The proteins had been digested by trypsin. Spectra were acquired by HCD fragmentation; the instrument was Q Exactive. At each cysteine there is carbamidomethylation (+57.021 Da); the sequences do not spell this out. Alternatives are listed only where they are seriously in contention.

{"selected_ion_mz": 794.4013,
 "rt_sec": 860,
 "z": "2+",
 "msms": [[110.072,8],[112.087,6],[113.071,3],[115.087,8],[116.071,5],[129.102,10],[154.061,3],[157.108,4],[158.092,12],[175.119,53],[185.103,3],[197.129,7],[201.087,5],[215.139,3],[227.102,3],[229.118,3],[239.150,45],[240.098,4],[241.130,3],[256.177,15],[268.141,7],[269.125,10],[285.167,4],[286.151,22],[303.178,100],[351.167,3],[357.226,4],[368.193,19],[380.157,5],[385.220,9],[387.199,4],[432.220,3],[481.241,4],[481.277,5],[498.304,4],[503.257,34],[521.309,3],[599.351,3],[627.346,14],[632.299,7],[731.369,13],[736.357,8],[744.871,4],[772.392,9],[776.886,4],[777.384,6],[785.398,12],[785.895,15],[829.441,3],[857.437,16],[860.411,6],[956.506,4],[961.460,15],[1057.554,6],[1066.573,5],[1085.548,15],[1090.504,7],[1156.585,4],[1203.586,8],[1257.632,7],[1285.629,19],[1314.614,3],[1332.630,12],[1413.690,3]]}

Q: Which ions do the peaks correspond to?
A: {"175.119": "y1", "303.178": "y2", "432.220": "y3", "503.257": "y4", "632.299": "y5", "731.369": "y6", "860.411": "y7", "961.460": "y8", "1090.504": "y9", "1203.586": "y10", "1332.630": "y11", "744.871": "y12(2+)", "256.177": "b2", "385.220": "b3", "498.304": "b4", "627.346": "b5", "857.437": "b7", "956.506": "b8", "1085.548": "b9", "1156.585": "b10", "1285.629": "b11", "1413.690": "b12", "157.108": "y1-H2O", "158.092": "y1-NH3", "285.167": "y2-H2O", "286.151": "y2-NH3", "1314.614": "y11-H2O", "736.357": "y12-NH3(2+)", "239.150": "b2-NH3", "368.193": "b3-NH3", "481.277": "b4-NH3", "357.226": "a3", "599.351": "a5", "829.441": "a7", "1057.554": "a9", "1257.632": "a11", "785.398": "precursor-H2O(2+)", "785.895": "precursor-NH3(2+)", "201.087": "int(EA)", "229.118": "int(EV)", "112.087": "immonium R-NH3"}

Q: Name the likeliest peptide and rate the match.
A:
1) VRELETEVEAEQR | very high, 99%

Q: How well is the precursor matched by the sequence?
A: The expected m/z is 794.4023, making the error -1.2 ppm.

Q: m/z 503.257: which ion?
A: You are looking at y4 at m/z 503.257, which corresponds to the last 4 residues (AEQR), charge 1+.

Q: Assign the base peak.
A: m/z 303.178 is labelled y2, which refers to the last 2 residues (QR), charge 1+.

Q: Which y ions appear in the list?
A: y1, y2, y3, y4, y5, y6, y7, y8, y9, y10, y11 and y12.